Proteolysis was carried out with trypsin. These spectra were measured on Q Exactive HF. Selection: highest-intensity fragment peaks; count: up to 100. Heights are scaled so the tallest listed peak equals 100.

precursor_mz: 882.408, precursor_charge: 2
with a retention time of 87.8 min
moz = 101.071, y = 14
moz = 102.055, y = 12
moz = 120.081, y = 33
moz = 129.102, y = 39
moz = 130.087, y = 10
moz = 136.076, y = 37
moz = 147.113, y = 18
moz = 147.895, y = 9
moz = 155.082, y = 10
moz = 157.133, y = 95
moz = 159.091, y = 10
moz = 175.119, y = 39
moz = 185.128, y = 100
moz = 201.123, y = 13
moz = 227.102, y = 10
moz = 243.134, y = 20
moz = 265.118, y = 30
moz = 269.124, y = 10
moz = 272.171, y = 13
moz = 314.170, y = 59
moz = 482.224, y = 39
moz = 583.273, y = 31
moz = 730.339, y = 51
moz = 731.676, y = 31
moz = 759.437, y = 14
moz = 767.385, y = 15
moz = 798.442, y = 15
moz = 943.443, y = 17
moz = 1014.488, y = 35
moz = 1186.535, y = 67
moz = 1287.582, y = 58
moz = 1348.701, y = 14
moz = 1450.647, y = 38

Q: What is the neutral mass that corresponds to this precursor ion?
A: Using (m/z − 1.00728) × 2, the mass is 1762.801 Da.

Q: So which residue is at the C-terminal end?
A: The residue is lysine (K).

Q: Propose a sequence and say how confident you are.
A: ALEYTGDANVFTGYDK
Estimated probability: 99%

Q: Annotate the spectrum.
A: {"185.128": "b2", "157.133": "a2", "1186.535": "y11", "314.170": "b3", "1287.582": "y12", "730.339": "y6", "482.224": "y4", "129.102": "y1-H2O", "1450.647": "y13", "136.076": "Imm-Y", "1014.488": "y9", "120.081": "Imm-F", "583.273": "y5", "265.118": "internal YT", "243.134": "internal LE", "147.113": "y1", "943.443": "y8", "102.055": "Imm-E", "130.087": "y1-NH3"}

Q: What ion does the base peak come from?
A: The annotation at m/z 185.128 is b2, which stands for the first 2 residues (AL), charge 1+.

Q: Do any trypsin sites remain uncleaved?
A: No missed sites.

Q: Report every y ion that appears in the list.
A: y1, y4, y5, y6, y8, y9, y11, y12 and y13.